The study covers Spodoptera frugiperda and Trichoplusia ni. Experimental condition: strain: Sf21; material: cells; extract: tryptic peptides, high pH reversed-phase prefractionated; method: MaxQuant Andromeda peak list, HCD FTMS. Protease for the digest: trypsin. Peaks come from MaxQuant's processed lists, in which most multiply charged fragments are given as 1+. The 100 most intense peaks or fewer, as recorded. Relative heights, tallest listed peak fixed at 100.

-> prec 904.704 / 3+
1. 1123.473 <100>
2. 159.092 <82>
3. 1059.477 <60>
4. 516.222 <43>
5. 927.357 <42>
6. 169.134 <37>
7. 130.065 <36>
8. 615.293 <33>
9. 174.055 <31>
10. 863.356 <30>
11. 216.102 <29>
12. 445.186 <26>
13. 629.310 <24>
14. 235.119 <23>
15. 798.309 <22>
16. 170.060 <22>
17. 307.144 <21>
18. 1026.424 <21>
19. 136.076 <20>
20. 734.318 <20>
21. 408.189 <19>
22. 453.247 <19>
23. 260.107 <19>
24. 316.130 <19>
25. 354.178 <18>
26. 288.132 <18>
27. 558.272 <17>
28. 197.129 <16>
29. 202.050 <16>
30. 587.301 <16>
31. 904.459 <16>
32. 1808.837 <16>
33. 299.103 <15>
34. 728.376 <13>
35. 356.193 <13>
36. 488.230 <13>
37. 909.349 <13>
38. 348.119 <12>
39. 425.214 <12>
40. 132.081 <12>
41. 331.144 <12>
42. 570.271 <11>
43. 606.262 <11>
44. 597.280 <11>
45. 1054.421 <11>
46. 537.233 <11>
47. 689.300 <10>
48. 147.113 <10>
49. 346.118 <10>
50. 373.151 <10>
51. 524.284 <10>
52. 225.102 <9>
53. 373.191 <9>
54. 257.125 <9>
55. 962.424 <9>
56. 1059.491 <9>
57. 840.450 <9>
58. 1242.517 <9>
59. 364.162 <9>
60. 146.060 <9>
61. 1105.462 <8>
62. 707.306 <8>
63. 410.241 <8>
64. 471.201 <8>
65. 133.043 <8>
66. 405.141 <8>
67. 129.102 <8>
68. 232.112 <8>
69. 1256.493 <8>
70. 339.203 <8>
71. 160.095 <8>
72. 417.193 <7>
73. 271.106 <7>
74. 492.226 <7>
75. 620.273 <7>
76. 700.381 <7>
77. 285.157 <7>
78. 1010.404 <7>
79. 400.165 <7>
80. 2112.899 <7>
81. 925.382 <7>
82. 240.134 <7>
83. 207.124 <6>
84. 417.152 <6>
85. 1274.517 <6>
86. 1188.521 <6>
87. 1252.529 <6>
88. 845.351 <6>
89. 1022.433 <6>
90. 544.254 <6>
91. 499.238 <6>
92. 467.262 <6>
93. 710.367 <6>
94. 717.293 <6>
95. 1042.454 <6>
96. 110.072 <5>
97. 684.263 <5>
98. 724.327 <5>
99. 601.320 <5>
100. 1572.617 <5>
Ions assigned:
y(1) +K: 147.113
y(2) +C(cam): 307.144
y(3) +T: 408.189
y(4) +E: 537.233
y(5) +M(ox): 684.263
y(6) +N: 798.309
y(7) +E: 927.357
y(8) +V: 1026.424
y(9) +P: 1123.473
y(10) +E: 1252.529
b(2) +WE: 316.130
b(3) +G: 373.151
b(10): 1242.517
y(1)-H2O: 129.102
y(5)-CH4SO: 620.273
y(6)-CH4SO: 734.318
y(7)-CH4SO: 863.356
y(7)-H2O: 909.349
y(8)-CH4SO: 962.424
y(9)-CH4SO: 1059.477
y(9)-H2O: 1105.462
y(10)-CH4SO: 1188.521
y(17)-CH4SO: 2112.899
b(8)-NH3: 1010.404
b(12)-NH3: 1572.617
a(2): 288.132
int. PHE: 364.162
int. PHEQN: 606.262
int. PHEQNT: 707.306
immonium H: 110.072
immonium C(cam): 133.043
immonium Y: 136.076
immonium W: 159.092
immonium W M+1: 160.095
Interpretation: WEGYPHEQNTW(diox)EPVENM(ox)ETC(cam)K 0.65; alternatively anything else 0.35
Precursor neutral mass: 2711.090 Da